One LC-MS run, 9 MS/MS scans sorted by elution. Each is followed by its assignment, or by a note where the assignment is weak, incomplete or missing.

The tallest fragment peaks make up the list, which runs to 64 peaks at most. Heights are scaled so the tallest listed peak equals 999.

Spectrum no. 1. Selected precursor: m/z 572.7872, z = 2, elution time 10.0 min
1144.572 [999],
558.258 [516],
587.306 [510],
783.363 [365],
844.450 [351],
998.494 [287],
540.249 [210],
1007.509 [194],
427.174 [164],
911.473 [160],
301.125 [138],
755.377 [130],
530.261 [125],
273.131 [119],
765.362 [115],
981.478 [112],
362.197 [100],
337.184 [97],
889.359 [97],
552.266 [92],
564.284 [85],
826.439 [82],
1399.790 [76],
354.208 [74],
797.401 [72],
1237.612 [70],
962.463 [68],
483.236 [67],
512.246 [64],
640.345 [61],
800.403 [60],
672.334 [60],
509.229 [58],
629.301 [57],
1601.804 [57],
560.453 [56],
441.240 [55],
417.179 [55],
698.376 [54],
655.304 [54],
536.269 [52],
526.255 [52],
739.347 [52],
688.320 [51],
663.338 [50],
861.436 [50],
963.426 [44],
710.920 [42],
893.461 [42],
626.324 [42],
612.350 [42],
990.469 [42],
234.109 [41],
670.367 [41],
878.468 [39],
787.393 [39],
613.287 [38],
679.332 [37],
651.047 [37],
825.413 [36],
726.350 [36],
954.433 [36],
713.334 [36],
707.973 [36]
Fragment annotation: y2 (234.109); y3 (362.197); y5 (587.306); y8 (844.450); y9 (1007.509); b2 (301.125); b5 (558.258); b6 (655.304); b7 (783.363); b8 (911.473); b9 (998.494); y8-H2O (826.439); y9-NH3 (990.469); b4-H2O (427.174); b5-H2O (540.249); b7-H2O (765.362); b8-H2O (893.461); b9-NH3 (981.478); a2 (273.131); a5 (530.261); a7 (755.377); precursor-NH3(2+) (564.284); precursor (1144.572); int. PQK (354.208); int. PQKS (441.240)
Putative peptide: HYGSLPQKSQ
Assignment confidence: 0.98
Elemental formula: C50H77N15O16 | Mass error: -6.5 ppm | Stretches of unproven order: G3-L5

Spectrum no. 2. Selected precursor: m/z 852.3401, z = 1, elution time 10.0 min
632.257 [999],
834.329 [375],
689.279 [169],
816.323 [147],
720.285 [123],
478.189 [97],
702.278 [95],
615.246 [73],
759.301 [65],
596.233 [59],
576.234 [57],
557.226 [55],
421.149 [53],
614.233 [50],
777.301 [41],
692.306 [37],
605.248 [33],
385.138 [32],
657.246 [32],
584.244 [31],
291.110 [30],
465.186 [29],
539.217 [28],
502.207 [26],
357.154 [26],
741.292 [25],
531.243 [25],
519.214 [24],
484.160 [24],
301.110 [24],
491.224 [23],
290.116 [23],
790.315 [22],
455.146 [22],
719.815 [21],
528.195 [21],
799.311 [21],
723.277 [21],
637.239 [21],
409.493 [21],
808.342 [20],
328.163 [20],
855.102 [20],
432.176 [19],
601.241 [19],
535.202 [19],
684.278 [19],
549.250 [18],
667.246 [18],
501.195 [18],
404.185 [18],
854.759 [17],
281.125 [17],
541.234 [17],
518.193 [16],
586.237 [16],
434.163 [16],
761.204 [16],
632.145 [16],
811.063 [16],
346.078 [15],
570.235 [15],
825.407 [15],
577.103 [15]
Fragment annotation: y7 (478.189); y8 (535.202); y9 (632.257); y10 (689.279); b5 (432.176); b6 (519.214); b7 (576.234); b9 (720.285); b10 (777.301); y9-H2O (614.233); b6-H2O (501.195); b8-H2O (615.246); b9-H2O (702.278); b10-H2O (759.301); a5 (404.185); a6 (491.224); precursor-H2O (834.329)
Putative peptide: YGPGGSGGSGG
Assignment confidence: 0.99
Elemental formula: C34H49N11O15 | Mass error: -9.5 ppm | Stretches of unproven order: G8-S9

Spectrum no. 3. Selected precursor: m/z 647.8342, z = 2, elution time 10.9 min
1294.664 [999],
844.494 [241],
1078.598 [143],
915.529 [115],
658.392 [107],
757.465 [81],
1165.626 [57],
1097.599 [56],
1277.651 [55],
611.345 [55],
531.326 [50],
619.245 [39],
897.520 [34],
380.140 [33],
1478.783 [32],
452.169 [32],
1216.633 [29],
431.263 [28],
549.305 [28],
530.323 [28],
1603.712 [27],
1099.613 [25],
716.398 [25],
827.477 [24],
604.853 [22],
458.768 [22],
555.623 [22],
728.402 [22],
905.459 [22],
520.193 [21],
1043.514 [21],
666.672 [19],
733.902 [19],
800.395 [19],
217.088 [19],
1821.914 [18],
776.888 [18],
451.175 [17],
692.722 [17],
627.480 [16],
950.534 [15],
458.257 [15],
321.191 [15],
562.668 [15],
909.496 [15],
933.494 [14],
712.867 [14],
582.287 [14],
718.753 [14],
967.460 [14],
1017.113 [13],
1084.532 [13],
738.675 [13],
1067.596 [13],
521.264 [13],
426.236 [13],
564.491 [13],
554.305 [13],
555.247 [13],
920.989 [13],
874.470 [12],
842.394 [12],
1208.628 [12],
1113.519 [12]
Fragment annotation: y3 (431.263); y4 (530.323); y5 (658.392); y6 (757.465); y7 (844.494); y8 (915.529); y8(2+) (458.257); y9 (1078.598); b2 (217.088); b3 (380.140); b4 (451.175); y5-NH3(2+) (321.191); y7-NH3 (827.477); y8-H2O (897.520); b5-H2O (520.193); b6-H2O (619.245); precursor (1294.664)
Putative peptide: SEYASVQVQRK
Assignment confidence: 0.99
Elemental formula: C55H91N17O19 | Mass error: -10.7 ppm | Stretches of unproven order: S1-E2, Q9-K11

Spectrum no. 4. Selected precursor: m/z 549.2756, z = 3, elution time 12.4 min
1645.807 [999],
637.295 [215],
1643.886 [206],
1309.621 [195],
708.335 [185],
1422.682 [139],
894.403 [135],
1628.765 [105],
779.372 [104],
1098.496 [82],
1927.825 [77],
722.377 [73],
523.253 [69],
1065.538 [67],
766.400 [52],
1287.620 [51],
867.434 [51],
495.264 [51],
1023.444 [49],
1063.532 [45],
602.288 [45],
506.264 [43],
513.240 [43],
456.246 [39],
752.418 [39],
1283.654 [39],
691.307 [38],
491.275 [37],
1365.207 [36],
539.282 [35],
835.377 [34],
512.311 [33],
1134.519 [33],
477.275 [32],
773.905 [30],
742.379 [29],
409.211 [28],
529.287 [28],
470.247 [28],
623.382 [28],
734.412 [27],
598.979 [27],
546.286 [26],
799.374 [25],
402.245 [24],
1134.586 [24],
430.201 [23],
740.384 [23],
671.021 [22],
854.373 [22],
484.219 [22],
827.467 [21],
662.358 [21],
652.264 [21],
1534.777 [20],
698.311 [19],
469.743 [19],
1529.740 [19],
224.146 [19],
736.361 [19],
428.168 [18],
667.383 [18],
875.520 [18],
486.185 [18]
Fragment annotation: y3 (409.211); y4 (523.253); y5 (637.295); y6 (708.335); y7 (779.372); y8 (894.403); y9 (1023.444); y14 (1534.777); b5 (495.264); b7 (752.418); b8 (867.434); b9(2+) (469.743); b14(2+) (736.361); y6-NH3 (691.307); y10-NH3 (1134.519); b7-H2O (734.412); precursor (1645.807)
Putative peptide: (pyro)-QLVNGKEDAANNYAR
Assignment confidence: 0.90
Elemental formula: C69H108N22O25 | Mass error: +11.8 ppm | Stretches of unproven order: L2-G5, Y13-A14

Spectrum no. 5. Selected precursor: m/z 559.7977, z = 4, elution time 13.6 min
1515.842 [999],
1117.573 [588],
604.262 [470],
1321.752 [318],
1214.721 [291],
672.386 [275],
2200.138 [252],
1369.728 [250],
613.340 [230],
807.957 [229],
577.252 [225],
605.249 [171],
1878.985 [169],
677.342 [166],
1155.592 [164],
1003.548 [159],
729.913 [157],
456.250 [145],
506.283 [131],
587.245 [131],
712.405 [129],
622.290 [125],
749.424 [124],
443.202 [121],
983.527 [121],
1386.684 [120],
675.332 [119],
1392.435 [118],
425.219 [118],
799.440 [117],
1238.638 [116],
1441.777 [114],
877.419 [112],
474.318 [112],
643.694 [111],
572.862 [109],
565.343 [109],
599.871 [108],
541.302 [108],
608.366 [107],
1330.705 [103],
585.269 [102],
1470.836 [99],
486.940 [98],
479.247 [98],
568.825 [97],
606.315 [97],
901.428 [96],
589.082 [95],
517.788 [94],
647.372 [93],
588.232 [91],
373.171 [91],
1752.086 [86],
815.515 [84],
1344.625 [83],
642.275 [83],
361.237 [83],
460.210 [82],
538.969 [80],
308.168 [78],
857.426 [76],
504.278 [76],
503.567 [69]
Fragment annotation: y3 (361.237); y4 (474.318); y11 (1214.721); y12(2+) (672.386); y13(2+) (729.913); y13(3+) (486.940); y14 (1515.842); y15(2+) (807.957); y15(3+) (538.969); b5 (622.290); y13-NH3 (1441.777); y14-H2O(2+) (749.424); y15-NH3(2+) (799.440); b5-H2O (604.262); b5-NH3 (605.249)
Putative peptide: QKDSYVGDEAQSKRGILTLK
Assignment confidence: 0.90
Elemental formula: C96H162N28O33 | Mass error: -10.8 ppm | Stretches of unproven order: Q1-Y5, A10-I16, T18-K20

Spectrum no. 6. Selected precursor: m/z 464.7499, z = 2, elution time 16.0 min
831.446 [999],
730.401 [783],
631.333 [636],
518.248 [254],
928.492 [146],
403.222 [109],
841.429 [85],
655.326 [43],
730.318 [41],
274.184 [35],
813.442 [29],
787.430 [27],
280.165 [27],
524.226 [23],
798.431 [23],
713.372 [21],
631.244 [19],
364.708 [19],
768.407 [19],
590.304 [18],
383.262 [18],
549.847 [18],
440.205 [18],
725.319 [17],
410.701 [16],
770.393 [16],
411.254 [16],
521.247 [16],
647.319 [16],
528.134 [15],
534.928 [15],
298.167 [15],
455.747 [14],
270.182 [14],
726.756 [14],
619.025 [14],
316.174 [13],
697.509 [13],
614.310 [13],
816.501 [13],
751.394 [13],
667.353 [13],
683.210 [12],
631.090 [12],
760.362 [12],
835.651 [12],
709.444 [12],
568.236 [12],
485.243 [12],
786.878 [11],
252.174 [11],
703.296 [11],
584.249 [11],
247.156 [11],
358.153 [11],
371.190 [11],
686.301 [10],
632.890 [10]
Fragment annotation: y2 (274.184); y3 (403.222); y4 (518.248); y5 (631.333); y5(2+) (316.174); y6 (730.401); y7 (831.446); b3 (298.167); b4 (411.254); b6 (655.326); y5-NH3 (614.310); y6-NH3 (713.372); y7-H2O (813.442); b3-H2O (280.165); a3 (270.182); a4 (383.262); precursor-H2O(2+) (455.747); precursor (928.492); int. IDE (358.153)
Putative peptide: PTVIDEVR
Assignment confidence: 0.95
Elemental formula: C40H69N11O14 | Mass error: -18.6 ppm | Stretches of unproven order: V7-R8

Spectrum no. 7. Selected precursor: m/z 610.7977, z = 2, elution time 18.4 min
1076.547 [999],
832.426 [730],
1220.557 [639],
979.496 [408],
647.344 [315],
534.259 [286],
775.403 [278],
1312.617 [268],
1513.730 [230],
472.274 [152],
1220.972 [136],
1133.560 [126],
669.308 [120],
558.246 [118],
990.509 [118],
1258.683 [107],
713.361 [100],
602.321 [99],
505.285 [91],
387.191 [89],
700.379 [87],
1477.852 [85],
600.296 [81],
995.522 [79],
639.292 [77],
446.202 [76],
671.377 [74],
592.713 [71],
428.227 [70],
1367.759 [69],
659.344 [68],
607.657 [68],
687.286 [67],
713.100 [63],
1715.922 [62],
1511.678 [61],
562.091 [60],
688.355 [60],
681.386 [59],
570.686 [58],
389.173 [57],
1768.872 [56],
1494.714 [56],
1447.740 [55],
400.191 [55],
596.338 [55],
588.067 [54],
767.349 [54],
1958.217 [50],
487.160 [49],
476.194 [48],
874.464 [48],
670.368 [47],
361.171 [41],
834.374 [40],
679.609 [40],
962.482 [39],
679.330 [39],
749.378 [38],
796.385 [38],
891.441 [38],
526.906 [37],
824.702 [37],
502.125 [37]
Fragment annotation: y3 (387.191); y4 (534.259); y5 (647.344); y6 (775.403); y7 (832.426); y8 (979.496); y9 (1076.547); y10 (1133.560); b4 (389.173); b5 (446.202); b9 (990.509); y8-NH3 (962.482)
Putative peptide: SGPFGQIFRPD
Assignment confidence: 0.50
Competing matches: SGPFGQLFRPD (prob. 0.50)
Mass alone cannot separate the I and L versions.

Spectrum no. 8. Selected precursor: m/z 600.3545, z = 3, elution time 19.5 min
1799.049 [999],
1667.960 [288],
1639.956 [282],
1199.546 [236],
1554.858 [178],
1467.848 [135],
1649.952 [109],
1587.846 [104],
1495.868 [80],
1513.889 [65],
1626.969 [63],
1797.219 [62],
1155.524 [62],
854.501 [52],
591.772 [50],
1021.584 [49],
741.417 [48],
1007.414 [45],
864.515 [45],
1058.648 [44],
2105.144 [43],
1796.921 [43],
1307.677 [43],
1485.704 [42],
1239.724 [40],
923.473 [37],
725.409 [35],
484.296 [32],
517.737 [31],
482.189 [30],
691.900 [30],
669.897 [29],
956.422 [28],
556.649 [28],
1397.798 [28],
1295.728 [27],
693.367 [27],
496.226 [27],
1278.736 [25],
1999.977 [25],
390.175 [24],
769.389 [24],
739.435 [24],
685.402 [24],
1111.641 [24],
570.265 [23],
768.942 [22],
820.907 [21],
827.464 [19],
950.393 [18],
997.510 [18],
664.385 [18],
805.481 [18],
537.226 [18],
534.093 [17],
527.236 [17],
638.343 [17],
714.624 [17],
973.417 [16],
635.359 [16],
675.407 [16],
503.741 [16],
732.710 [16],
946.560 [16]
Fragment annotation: y9 (1058.648); y13 (1513.889); y14 (1626.969); y15(2+) (864.515); b7 (741.417); b8 (854.501); b10 (1111.641); b11 (1239.724); b12(2+) (669.897); b13 (1467.848); b14 (1554.858); b15 (1667.960); y11-NH3(2+) (635.359); y13-H2O (1495.868); y14-NH3(2+) (805.481); b13-H2O(2+) (725.409); b14-H2O(2+) (768.942); b15-H2O (1649.952); a15 (1639.956); precursor (1799.049)
Putative peptide: ATLARLDLEKKVESLL
Assignment confidence: 0.99
Elemental formula: C80H143N21O25 | Mass error: -8.2 ppm | Stretches of unproven order: A4-D7, E9-K10

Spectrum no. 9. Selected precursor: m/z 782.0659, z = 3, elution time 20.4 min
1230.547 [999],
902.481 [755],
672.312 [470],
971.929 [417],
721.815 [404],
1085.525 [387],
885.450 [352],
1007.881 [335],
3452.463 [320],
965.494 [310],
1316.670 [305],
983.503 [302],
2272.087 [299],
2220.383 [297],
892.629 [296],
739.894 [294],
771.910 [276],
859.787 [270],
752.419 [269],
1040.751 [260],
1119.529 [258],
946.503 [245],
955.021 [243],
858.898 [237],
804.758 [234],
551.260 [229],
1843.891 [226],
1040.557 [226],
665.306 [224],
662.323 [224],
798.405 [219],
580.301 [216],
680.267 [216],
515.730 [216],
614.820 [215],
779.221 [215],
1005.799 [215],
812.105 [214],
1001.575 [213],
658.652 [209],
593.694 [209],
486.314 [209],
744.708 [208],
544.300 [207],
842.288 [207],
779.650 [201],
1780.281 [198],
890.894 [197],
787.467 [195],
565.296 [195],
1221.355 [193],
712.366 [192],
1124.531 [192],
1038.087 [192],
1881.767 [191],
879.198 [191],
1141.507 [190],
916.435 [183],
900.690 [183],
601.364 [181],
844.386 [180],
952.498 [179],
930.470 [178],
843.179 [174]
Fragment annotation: y5 (601.364); y7 (787.467); y8 (902.481); y9 (1001.575); b5 (580.301); b7 (844.386); b9(2+) (515.730); b10(2+) (551.260); b11 (1230.547); b12(2+) (672.312); b20(2+) (1085.525); y8-NH3 (885.450)
Putative peptide: WAKGHYTEGAELVDSVLDVVR
Assignment confidence: 0.99
Elemental formula: C105H162N28O33 | Mass error: -4.3 ppm | Stretches of unproven order: W1-H5, Y6-T7, E8-G9, S15-V16, L17-V20

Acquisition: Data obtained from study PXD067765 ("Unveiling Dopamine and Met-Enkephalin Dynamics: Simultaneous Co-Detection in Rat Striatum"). Organism(s): Rattus norvegicus. Fast-scan cyclic voltammetry at carbon microelectrodes was used to co-detect dopamine and met-enkephalin release in rat striatal slices under electrical stimulation of varying parameters. Peptides released from slices were captured on C18 microbeads and analysed by mass spectrometry to validate the enkephalin signals. The peptides under study were measured in the absence of a protease digestion step. Instrument | timsTOF Pro 2.